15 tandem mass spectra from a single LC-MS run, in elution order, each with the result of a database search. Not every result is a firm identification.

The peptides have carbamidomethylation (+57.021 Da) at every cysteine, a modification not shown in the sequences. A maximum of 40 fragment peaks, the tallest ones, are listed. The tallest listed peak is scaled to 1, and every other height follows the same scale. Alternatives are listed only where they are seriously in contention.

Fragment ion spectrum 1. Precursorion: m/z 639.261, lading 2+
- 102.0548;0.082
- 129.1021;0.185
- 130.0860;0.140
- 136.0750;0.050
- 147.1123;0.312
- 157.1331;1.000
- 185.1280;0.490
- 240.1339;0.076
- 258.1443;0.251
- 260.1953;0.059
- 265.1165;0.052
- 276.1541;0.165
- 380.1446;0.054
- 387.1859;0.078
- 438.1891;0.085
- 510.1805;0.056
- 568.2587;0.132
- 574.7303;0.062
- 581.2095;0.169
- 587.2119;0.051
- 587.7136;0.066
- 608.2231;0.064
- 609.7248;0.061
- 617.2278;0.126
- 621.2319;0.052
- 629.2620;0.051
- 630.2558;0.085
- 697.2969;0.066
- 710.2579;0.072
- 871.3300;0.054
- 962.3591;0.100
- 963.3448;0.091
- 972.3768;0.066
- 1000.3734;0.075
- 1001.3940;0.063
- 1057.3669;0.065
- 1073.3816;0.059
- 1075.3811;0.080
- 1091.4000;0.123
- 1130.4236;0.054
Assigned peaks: a2+ = 157.1331, b2+ = 185.1280, y1+ = 147.1123, y2-H2O+ = 258.1443, y1-H2O+ = 129.1021, b6+ = 581.2095, y2+ = 276.1541, y1-NH3+ = 130.0860, y4+ = 568.2587, parent-H2O++ = 630.2558, imm(E) = 102.0548, y9-H2O+ = 1075.3811, y3-H2O+ = 387.1859, b7+ = 710.2579, y5+ = 697.2969, b5+ = 510.1805, imm(Y) = 136.0750
Best hit: ALEGDAEYEEK with an aluminium ion in place of three protons (+23.958 Da) (unlocalised) (very likely)

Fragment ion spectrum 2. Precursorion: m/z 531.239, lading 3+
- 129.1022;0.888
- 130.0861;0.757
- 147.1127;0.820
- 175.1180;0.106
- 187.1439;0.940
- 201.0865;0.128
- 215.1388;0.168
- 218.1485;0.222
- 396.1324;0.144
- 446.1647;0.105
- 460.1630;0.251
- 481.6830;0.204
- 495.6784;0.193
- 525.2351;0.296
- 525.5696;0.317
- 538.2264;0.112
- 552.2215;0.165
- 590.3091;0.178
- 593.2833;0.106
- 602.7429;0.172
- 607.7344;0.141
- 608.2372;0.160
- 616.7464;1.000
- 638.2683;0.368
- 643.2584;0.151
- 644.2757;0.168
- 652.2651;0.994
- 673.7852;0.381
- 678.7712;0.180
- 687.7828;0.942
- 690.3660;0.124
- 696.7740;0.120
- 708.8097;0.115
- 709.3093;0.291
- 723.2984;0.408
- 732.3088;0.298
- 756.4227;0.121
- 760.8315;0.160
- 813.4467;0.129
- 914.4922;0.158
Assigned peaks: b11++ = 616.7464, b12++ = 652.2651, b13++ = 687.7828, y1-H2O+ = 129.1022, y1+ = 147.1127, y1-NH3+ = 130.0861, b14++ = 723.2984, parent-H2O+++ iso1 = 525.5696, parent-H2O+++ = 525.2351, b8++ = 460.1630, y2+ = 218.1485, b9++ = 495.6784, b13-H2O++ = 678.7712, y12-H2O++ = 644.2757, b10++ = 552.2215, y14++ = 760.8315, b11-NH3++ = 608.2372, b12-H2O++ = 643.2584, b7++ = 396.1324, b11-H2O++ = 607.7344, EA internal = 201.0865, y13-NH3++ = 708.8097
Best hit: ASQEHAEQAIEAAAK + a calcium ion in place of two protons (+37.947 Da) (site open) (very likely)

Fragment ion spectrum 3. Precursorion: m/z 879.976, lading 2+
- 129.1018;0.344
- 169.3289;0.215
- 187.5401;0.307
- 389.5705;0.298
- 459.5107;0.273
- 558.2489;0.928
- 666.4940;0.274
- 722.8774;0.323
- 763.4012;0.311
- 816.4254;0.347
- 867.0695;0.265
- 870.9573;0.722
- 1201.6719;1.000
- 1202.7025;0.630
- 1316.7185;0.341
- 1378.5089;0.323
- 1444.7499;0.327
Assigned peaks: y11+ = 1201.6719, b5+ = 558.2489, parent-H2O++ = 870.9573, y1-H2O+ = 129.1018, y12+ = 1316.7185, y13+ = 1444.7499, y13++ = 722.8774, b14++ = 763.4012
Best hit: KADQN[+0.9840]GGIRLETQLSK (likely)

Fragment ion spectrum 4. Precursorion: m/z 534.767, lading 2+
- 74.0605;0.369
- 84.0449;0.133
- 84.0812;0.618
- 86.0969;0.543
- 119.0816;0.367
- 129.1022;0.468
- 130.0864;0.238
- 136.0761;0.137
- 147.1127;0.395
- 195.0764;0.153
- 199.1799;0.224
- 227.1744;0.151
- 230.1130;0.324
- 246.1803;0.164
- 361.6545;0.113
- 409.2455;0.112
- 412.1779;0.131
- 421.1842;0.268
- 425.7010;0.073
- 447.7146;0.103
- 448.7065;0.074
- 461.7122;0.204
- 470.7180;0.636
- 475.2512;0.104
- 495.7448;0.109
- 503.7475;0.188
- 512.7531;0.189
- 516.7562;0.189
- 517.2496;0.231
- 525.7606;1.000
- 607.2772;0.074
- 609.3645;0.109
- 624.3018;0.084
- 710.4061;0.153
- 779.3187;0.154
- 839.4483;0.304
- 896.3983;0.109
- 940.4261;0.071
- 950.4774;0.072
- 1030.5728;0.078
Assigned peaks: parent-H2O++ = 525.7606, imm(K-NH3) = 84.0812, imm(L/I) = 86.0969, y1-H2O+ = 129.1022, y1+ = 147.1127, imm(T) = 74.0605, y1-NH3+ = 130.0864, a2+ = 199.1799, y2+ = 246.1803, b2+ = 227.1744, b5+ = 607.2772
Best hit: IILNDDTVK and a calcium ion in place of two protons (+37.947 Da), position not fixed by the fragments (likely)

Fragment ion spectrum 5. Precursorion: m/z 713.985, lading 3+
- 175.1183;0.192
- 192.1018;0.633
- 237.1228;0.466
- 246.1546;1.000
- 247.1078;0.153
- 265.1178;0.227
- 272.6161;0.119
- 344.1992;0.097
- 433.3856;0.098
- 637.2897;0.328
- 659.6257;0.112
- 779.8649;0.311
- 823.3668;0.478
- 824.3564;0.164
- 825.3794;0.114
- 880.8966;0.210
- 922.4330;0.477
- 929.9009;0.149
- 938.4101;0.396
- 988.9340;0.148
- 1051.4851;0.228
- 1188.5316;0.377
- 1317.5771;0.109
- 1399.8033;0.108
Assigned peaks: y2+ = 246.1546, y6+ = 823.3668, y7+ = 922.4330, a2+ = 237.1228, y15++ = 938.4101, y9+ = 1188.5316, y5+ = 637.2897, y12++ = 779.8649, y8+ = 1051.4851, b2+ = 265.1178, y14++ = 880.8966, y1+ = 175.1183, b2-H2O+ = 247.1078, y15-NH3++ = 929.9009, y16++ = 988.9340, y16+++ = 659.6257, b11+ = 1317.5771
Best hit: YTDSN[+0.9840]NKQHEVWFEDAR (very likely); else YTDSNNKQ[+0.9840]HEVWFEDAR (long shot); else YTDSNN[+0.9840]KQHEVWFEDAR (long shot)
The site of the modification is ambiguous.
Modifications: deamidation on N5
Matched intensity: 80%

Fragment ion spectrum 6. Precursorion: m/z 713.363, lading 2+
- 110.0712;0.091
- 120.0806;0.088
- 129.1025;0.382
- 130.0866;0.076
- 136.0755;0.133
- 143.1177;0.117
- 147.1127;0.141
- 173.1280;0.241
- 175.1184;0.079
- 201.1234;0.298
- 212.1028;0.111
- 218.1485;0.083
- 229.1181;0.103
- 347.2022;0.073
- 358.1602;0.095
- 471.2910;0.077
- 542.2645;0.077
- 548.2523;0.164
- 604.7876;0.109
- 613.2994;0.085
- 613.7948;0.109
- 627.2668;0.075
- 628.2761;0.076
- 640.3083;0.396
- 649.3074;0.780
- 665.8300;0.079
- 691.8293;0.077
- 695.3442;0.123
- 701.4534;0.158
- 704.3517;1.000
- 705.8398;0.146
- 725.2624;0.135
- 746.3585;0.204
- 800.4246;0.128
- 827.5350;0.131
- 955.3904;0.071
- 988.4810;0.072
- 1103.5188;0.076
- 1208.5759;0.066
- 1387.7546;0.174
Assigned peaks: parent-H2O++ = 704.3517, b11++ = 640.3083, y1-H2O+ = 129.1025, b2+ = 201.1234, a2+ = 173.1280, b9++ = 548.2523, y6+ = 701.4534, y1+ = 147.1127, b6+ = 725.2624, b10++ = 604.7876, y10++ = 613.2994, y2+ = 218.1485, y1-NH3+ = 130.0866, b10+ = 1208.5759
Best hit: SLLEEDKIELAK with a calcium ion in place of two protons (+37.947 Da); the site is not settled (toss-up)

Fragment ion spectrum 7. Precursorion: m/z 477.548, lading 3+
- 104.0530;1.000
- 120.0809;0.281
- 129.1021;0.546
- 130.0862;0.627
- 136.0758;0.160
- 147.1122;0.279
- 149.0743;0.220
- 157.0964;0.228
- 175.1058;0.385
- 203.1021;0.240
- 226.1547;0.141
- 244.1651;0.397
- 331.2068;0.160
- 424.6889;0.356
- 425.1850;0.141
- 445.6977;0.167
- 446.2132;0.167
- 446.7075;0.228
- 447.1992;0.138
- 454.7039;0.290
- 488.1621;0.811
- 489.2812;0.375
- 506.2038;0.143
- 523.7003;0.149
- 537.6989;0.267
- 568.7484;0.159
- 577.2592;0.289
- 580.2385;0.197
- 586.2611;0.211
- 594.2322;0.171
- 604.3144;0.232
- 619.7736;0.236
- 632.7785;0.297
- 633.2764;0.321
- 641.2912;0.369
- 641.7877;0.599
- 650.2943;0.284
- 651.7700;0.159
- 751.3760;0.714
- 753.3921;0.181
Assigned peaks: imm(M) = 104.0530, y1-NH3+ = 130.0862, y11-NH3++ = 641.7877, y1-H2O+ = 129.1021, y2+ = 244.1651, y11-H2O++ = 641.2912, y10-H2O++ = 577.2592, y11++ = 650.2943, imm(F) = 120.0809, y1+ = 147.1122, y10++ = 586.2611, y2-H2O+ = 226.1547
Best hit: MQENGTFEVLPK with a calcium ion in place of two protons (+37.947 Da) (unlocalised) (toss-up)

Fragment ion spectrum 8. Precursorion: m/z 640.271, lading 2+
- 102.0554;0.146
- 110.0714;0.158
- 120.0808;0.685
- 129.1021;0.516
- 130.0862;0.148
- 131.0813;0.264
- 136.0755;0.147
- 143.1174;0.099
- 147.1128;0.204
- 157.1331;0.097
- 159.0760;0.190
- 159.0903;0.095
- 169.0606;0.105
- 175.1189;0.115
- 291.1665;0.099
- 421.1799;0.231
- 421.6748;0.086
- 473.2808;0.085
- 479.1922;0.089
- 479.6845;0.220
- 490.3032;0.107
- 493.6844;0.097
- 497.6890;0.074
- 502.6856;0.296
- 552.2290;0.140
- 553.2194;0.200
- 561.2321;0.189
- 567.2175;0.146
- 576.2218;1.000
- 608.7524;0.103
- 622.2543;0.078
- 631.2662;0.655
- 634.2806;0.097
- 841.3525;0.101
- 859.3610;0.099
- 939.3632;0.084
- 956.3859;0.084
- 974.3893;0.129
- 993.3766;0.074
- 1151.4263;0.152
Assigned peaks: imm(F) = 120.0808, parent-H2O++ = 631.2662, y1-H2O+ = 129.1021, a2+ = 131.0813, b4+ = 421.1799, y1+ = 147.1128, b2+ = 159.0760, y9++ = 561.2321, y1-NH3+ = 130.0862, y9-H2O++ = 552.2290, y8+ = 974.3893, y4+ = 490.3032, y7-H2O+ = 841.3525, y7+ = 859.3610, y8-NH3++ = 479.1922, y7-NH3++ = 421.6748, y4-NH3+ = 473.2808, y8-H2O+ = 956.3859
Best hit: SAFDEAMPVFK with a calcium ion in place of two protons (+37.947 Da); the site is not settled (very likely)

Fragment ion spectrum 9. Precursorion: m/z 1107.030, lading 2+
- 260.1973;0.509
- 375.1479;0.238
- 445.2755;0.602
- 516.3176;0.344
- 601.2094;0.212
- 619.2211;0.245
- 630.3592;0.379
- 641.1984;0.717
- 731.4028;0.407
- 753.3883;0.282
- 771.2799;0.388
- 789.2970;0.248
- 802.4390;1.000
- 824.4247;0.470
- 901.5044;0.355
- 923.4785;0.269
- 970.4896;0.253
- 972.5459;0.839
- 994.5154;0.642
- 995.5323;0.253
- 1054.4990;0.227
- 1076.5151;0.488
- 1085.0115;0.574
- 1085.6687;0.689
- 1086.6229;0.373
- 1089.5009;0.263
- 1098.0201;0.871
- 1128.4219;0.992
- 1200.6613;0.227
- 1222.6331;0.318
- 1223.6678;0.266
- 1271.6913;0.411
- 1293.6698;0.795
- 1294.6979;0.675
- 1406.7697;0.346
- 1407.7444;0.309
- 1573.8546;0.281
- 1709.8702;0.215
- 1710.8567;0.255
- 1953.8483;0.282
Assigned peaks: y8+ = 802.4390, b11+ = 1128.4219, parent-H2O++ = 1098.0201, y10+ = 972.5459, y13+ = 1293.6698, y4+ = 445.2755, y2+ = 260.1973, y7+ = 731.4028, y6+ = 630.3592, y9+ = 901.5044, y14+ = 1406.7697, y5+ = 516.3176, y12+ = 1222.6331, b20+ = 1953.8483, y19++ = 970.4896, b8-H2O+ = 789.2970, b6+ = 619.2211, b4+ = 375.1479, y21-H2O++ = 1054.4990, y17+ = 1709.8702, b6-H2O+ = 601.2094
Best hit: SGETEDSTIADIAVATNAGQIK with a sodium ion in place of a proton (+21.982 Da); the site is not settled (very likely)

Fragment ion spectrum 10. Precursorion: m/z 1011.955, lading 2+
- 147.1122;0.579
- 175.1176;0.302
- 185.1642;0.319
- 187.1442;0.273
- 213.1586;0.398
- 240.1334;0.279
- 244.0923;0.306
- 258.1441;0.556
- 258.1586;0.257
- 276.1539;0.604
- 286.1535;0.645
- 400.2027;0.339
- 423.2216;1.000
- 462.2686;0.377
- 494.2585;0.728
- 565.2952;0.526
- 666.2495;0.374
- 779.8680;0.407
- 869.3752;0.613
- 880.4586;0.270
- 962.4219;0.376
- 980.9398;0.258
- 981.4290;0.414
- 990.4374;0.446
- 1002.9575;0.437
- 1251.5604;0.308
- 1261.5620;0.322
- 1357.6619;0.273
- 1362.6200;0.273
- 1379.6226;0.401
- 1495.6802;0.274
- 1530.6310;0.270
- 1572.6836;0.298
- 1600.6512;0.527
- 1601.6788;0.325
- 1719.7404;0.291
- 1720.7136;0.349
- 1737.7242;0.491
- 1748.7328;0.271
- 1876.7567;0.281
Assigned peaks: y3+ = 423.2216, y4+ = 494.2585, b2+ = 286.1535, y15++ = 869.3752, y2+ = 276.1539, y1+ = 147.1122, y2-H2O+ = 258.1441, y5+ = 565.2952, y15+ = 1737.7242, parent-H2O++ = 1002.9575, y16++ = 962.4219, b5+ = 666.2495, y15-NH3+ = 1720.7136, b3+ = 400.2027, DQ internal = 244.0923, y15-H2O+ = 1719.7404, y12+ = 1357.6619, a2+ = 258.1586
Best hit: VWNEDQGYETTLAAFEK plus a sodium ion in place of a proton (+21.982 Da), site not determined (very likely)

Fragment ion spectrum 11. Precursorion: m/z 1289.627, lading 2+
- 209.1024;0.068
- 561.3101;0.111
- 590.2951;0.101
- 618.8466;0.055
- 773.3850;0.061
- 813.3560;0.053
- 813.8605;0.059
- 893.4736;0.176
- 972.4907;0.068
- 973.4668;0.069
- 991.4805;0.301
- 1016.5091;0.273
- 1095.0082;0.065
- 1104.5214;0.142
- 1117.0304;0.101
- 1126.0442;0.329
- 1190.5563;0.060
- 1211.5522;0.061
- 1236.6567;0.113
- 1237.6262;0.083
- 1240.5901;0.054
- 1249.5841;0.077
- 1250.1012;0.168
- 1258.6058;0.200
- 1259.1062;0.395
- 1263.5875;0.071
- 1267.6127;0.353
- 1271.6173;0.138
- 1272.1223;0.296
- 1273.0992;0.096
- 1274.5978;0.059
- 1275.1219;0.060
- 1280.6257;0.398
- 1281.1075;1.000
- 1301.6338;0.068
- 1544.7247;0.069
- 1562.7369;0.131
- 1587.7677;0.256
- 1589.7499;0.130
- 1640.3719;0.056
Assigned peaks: parent-NH3++ = 1281.1075, parent-H2O++ = 1280.6257, y21++ = 1126.0442, b10+ = 991.4805, y8+ = 1016.5091, y14+ = 1587.7677, b16+ = 1562.7369, y4+ = 561.3101, y21-H2O++ = 1117.0304, b16-H2O+ = 1544.7247, b10-H2O+ = 973.4668, y11+ = 1301.6338, y6-H2O+ = 773.3850, b12+ = 1190.5563
Best hit: VLDGAVAVLDAQSGVEPQTETVWR, carrying a calcium ion in place of two protons (+37.947 Da) at an undetermined site (toss-up)

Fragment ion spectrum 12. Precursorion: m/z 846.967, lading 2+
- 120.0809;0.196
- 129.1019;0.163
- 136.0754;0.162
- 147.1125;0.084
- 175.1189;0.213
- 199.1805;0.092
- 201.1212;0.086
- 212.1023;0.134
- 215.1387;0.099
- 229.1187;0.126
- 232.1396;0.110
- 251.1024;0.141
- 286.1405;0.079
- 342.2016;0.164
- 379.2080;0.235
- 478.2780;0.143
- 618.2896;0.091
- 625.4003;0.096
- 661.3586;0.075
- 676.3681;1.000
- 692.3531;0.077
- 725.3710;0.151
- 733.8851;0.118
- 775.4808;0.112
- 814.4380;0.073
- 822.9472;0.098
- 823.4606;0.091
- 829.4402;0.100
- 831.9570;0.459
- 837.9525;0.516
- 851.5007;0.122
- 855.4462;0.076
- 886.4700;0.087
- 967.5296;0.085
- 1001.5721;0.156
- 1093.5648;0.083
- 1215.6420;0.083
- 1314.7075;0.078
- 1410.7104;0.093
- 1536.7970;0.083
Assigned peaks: no assignments
Best hit: unassigned

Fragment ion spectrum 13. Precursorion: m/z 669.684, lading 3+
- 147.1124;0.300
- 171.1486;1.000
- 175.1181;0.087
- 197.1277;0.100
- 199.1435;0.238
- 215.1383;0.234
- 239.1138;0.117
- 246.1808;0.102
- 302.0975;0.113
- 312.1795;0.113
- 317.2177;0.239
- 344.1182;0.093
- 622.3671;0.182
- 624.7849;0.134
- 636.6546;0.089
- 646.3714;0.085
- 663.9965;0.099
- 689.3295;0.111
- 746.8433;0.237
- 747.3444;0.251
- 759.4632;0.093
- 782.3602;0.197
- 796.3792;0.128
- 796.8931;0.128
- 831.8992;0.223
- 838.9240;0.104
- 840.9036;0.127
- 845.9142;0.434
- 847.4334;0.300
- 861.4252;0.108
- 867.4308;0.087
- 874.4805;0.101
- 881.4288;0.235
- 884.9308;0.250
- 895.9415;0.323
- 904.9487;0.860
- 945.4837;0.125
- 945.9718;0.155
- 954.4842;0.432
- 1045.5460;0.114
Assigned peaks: a2+ = 171.1486, y16++ = 904.9487, y17++ = 954.4842, y16-H2O++ = 895.9415, y1+ = 147.1124, y15++ = 847.4334, y3+ = 317.2177, b2+ = 199.1435, LT internal = 215.1383, y17-NH3++ = 945.9718, y17-H2O++ = 945.4837, y15-NH3++ = 838.9240, y2+ = 246.1808, y8+ = 874.4805, LT-H2O internal = 197.1277, y7+ = 759.4632, DNN internal = 344.1182, y17+++ = 636.6546, y6+ = 646.3714
Best hit: VVDNNIVVLEDLTLDAVK, carrying a calcium ion in place of two protons (+37.947 Da) at an undetermined site (very likely)

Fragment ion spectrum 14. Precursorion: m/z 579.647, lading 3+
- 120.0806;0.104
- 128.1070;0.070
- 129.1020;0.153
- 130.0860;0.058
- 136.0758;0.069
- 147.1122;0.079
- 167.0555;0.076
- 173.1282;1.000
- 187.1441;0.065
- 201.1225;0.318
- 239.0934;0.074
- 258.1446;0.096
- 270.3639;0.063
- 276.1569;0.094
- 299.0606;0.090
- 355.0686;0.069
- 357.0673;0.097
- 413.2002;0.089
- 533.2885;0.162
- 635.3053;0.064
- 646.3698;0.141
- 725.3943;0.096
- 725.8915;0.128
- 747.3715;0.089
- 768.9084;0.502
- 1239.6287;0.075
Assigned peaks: a2+ = 173.1282, y14++ = 768.9084, b2+ = 201.1225, y5+ = 533.2885, y1-H2O+ = 129.1020, y6+ = 646.3698, y13++ iso1 = 725.8915, y2-H2O+ = 258.1446, y13++ = 725.3943, y2+ = 276.1569, y1+ = 147.1122, y11+ = 1239.6287, b6+ = 635.3053, y1-NH3+ = 130.0860
Best hit: TVSPLDIETIIASVEK with a sodium ion in place of a proton (+21.982 Da) (unlocalised) (very likely)

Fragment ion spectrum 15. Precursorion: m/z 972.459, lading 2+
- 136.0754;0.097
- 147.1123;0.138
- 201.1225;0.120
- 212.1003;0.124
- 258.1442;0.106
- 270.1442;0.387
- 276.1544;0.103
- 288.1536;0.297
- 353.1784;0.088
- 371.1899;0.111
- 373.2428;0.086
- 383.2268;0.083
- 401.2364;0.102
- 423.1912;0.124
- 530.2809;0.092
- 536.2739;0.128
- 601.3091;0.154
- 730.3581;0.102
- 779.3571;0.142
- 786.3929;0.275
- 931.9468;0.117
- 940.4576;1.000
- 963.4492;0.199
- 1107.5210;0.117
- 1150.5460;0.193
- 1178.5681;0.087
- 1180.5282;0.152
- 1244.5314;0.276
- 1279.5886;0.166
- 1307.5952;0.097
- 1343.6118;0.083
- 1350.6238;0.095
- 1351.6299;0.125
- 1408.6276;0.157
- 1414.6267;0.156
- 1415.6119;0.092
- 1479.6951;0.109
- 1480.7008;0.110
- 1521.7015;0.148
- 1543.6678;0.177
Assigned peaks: parent-CH4SO++ = 940.4576, b3-H2O+ = 270.1442, b3+ = 288.1536, y10+ = 1244.5314, parent-H2O++ = 963.4492, b11+ = 1150.5460, y13+ = 1543.6678, b12+ = 1279.5886, b13+ = 1408.6276, y12+ = 1414.6267, b6+ = 601.3091, y10-CH4SO+ = 1180.5282, b14+ = 1521.7015, y1+ = 147.1123, y4+ = 536.2739, y12-CH4SO+ iso1 = 1351.6299, y3+ = 423.1912, SL internal = 201.1225, EAVA internal = 371.1899, y2-H2O+ = 258.1442, y2+ = 276.1544, b4+ = 401.2364, y6-CH4SO+ = 730.3581, y12-CH4SO+ = 1350.6238, b5+ = 530.2809, a4+ = 373.2428, b4-H2O+ = 383.2268, y11+ = 1343.6118
Best hit: SSLIEAVAELDEELM[+15.9949]EK and a sodium ion in place of a proton (+21.982 Da), position not fixed by the fragments (very likely)

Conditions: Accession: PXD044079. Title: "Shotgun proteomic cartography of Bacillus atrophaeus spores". The sample is from Bacillus atrophaeus ATCC 9372. Conditions of this sample: strain: ATCC 9372; material: spores; extract: SDS-PAGE single band, trypsin digest. Cleavage enzyme: trypsin. Run on Q Exactive HF.